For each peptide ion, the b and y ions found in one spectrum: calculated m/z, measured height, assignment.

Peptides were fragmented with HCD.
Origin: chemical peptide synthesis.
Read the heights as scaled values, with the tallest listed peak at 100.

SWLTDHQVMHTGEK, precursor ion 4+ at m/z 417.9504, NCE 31
147.1128 45 y1
274.1186 84 b2
286.1454 18 y5^2
333.1768 31 y3
351.6656 5 y6^2
356.1748 11 y9^3
394.5171 6 y10^3
428.1997 49 y11^3
434.2245 64 y4
465.8943 44 y12^3
533.7585 74 y9^2
571.2834 53 y5
591.2720 66 y10^2
641.7959 100 y11^2
698.3379 15 y12^2
702.3239 36 y6
801.3923 34 y7
929.4509 26 y8

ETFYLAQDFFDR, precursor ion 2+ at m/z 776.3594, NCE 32
175.1190 19 y1
231.0975 11 b2
290.1459 5 y2
378.1660 16 b3
437.2143 7 y3
541.2293 6 b4
584.2827 24 y4
654.3134 2 b5
661.3142 1 y10^2
699.3097 21 y5
827.3682 34 y6
898.4053 100 y7
1011.4894 59 y8
1174.5527 29 y9
1321.6212 10 y10

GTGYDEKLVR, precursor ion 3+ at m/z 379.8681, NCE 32
159.0764 25 b2
175.1190 100 y1
258.1868 6 y4^2
274.1874 44 y2
322.7081 14 y5^2
380.2216 47 y6^2
387.2714 87 y3
461.7533 25 y7^2
490.2640 42 y8^2
515.3664 53 y4
644.4090 49 y5
759.4359 78 y6

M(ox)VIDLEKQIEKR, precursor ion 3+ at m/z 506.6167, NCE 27
175.1190 8 y1
247.1111 20 b2
303.2139 14 y2
337.2032 4 y5^2
360.1952 8 b3
401.2507 10 y6^2
432.2565 8 y3
465.7720 6 y7^2
475.2221 4 b4
522.3140 20 y8^2
545.3406 10 y4
579.8275 42 y9^2
636.3695 100 y10^2
673.3992 8 y5
685.9037 16 y11^2
801.4941 2 y6

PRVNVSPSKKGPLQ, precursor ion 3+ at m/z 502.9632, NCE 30
147.0764 89 y1
234.1399 11 b4^2
283.6741 37 b5^2
327.1901 58 b6^2
414.2347 11 y4
427.7584 79 y8^2
467.2725 53 b4
471.2744 21 y9^2
542.3297 16 y5
547.3275 11 b10^2
566.3409 84 b5
575.8382 11 b11^2
624.3646 5 b12^2
653.3729 58 b6
670.4246 16 y6
680.9066 89 b13^2
757.4567 26 y7
854.5094 100 y8
941.5414 5 y9

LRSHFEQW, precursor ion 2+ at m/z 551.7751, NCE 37
205.0972 32 y1
247.6453 12 b4^2
270.1924 8 b2
321.1795 19 b5^2
333.1557 4 y2
357.2245 9 b3
385.7008 33 b6^2
449.7301 12 b7^2
494.2834 100 b4
641.3518 25 b5
770.3944 49 b6
898.4530 13 b7

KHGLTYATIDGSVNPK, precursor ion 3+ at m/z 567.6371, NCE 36
147.1128 19 y1
244.1656 75 y2
266.1612 11 b2
358.2085 30 y3
386.2110 5 b7^2
436.2667 2 b4
436.7349 4 b8^2
457.2769 10 y4
537.3143 11 b5
544.3090 12 y5
601.3304 50 y6
700.3777 14 b6
716.3574 100 y7
729.3728 5 b14^2
771.4148 18 b7
786.9045 5 y15^2
829.4414 18 y8
872.4625 26 b8
930.4891 13 y9

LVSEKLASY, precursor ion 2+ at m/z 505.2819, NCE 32
182.0812 31 y1
213.1598 47 b2
269.1132 20 y2
300.1918 3 b3
340.1503 1 y3
371.2289 4 b7^2
429.2344 1 b4
453.2344 3 y4
557.3293 8 b5
581.3293 23 y5
670.4134 3 b6
710.3719 8 y6
741.4505 5 b7
797.4039 100 y7
828.4825 3 b8
896.4724 11 y8

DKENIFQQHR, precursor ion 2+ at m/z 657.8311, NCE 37
175.1190 49 y1
244.1292 22 b2
312.1779 20 y2
373.1718 23 b3
440.2365 19 y3
487.2147 11 b4
568.2950 38 y4
600.2988 6 b5
715.3634 100 y5
828.4475 37 y6
942.4904 72 y7
1071.5330 54 y8

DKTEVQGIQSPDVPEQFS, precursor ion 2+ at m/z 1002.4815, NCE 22
244.1292 3 b2
253.1183 3 y2
381.1768 7 y3
474.2195 4 b4
510.2195 1 y4
573.2878 8 b5
607.2722 100 y5
699.3490 2 b13^2
701.3464 8 b6
706.3406 4 y6
758.3679 2 b7
812.3967 2 b15^2
871.4520 18 b8
876.4260 13 b16^2
918.4203 20 y8
949.9601 21 b17^2
999.5106 15 b9
1005.4524 13 y9
1086.5426 16 b10
1133.5110 8 y10
1298.6223 3 b12
1303.6165 2 y12
1397.6907 32 b13
1431.6750 1 y13

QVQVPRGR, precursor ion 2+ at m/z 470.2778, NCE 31
175.1190 100 y1
228.1343 49 b2
232.1404 41 y2
243.1508 11 y4^2
356.1928 51 b3
356.7143 43 y6^2
406.2485 38 y7^2
485.2943 70 y4
584.3627 41 y5
712.4213 100 y6
811.4897 16 y7

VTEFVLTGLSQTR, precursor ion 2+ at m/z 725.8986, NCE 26
175.1190 3 y1
201.1234 12 b2
276.1666 7 y2
330.1660 15 b3
404.2252 9 y3
438.2509 2 y8^2
477.2344 40 b4
491.2572 29 y4
561.3193 2 y10^2
576.3028 19 b5
604.3413 14 y5
625.8406 2 y11^2
661.3628 75 y6
676.3644 1 y12^2
689.3868 8 b6
762.4105 83 y7
790.4345 4 b7
847.4560 3 b8
875.4945 100 y8
960.5400 3 b9
974.5629 37 y9
1121.6313 21 y10
1250.6740 12 y11
1351.7216 1 y12

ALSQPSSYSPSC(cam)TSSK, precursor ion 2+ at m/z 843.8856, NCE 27
185.1284 21 b2
234.1448 1 y2
272.1605 5 b3
321.1768 2 y3
400.2191 5 b4
422.2245 2 y4
582.2552 2 y5
644.2797 36 y12^2
669.2872 1 y6
708.3090 3 y13^2
751.8250 2 y14^2
766.3400 20 y7
834.3992 2 b8
853.3720 18 y8
1016.4354 9 y9
1103.4674 9 y10
1190.4994 9 y11
1287.5521 100 y12
1502.6428 3 y14

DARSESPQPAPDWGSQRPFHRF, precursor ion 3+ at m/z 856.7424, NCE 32
187.0713 2 b2
343.1725 5 b3
372.1696 2 b7^2
436.1989 5 b8^2
459.2463 3 y3
484.7253 2 b9^2
520.2438 1 b10^2
559.2471 7 b5
566.2939 2 y9^2
646.2791 11 b6
659.3336 100 y10^2
703.3674 9 y5
765.3735 6 y12^2
849.4184 15 y14^2
871.3904 19 b8
933.4299 4 b17^2
961.9741 9 y16^2
1005.4901 11 y17^2
1039.4803 6 b10
1070.0114 1 y18^2
1113.5273 8 y19^2
1124.0199 3 b20^2
1136.5331 3 b11
1251.5601 18 b12